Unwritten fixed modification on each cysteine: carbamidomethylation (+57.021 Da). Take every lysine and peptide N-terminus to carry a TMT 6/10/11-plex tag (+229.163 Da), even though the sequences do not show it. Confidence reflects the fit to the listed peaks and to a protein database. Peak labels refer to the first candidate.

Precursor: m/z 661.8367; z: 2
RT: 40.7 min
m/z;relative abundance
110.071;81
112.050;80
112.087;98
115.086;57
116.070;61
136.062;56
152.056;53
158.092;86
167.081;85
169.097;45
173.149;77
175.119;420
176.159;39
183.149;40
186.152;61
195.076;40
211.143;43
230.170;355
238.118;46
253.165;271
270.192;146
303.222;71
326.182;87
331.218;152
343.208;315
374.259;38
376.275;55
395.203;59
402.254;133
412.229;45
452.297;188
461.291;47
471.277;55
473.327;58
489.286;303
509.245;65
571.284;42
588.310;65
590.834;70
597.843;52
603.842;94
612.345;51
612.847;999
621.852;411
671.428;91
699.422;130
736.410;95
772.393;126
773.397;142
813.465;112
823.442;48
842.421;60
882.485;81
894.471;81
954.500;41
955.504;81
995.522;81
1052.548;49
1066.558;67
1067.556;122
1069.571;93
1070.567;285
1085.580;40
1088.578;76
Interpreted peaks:
ion	m/z
y1	175.119
y3	343.208
b1	331.218
b2	402.254
b3	489.286
b5	699.422
b6	813.465
y1-NH3	158.092
y3-NH3	326.182
y4-H3PO4	412.229
y7-H3PO4	736.410
y8-H3PO4	823.442
y9-H3PO4	894.471
b3-H2O	471.277
b7-H3PO4	882.485
a1	303.222
a2	374.259
a3	461.291
a5	671.428
parent-H3PO4^2	612.847
int(PA)	169.097
int(PI-CO)	183.149
int(PI)	211.143
R-NH3 immonium	112.087
intact tag	230.170
Top candidate: TASPINS[+79.9663]PAR - 0.99
Mods: phosphorylation on S7; Formula: C50[13C]4H93N15[15N]O20P; Calculated mass: 1321.6594 Da; Intensity explained: 52%; Bonds covered: 7 of 9; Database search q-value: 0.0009; Taxon: Homo sapiens; Observed mass: 1321.659 Da; Stretches of unproven order: P4-I5, P8-A9

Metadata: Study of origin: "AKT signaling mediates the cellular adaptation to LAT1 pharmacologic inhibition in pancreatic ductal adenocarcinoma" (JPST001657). The analysed material came from Homo sapiens. Protein cleavage by trypsin. Spectra from Q Exactive.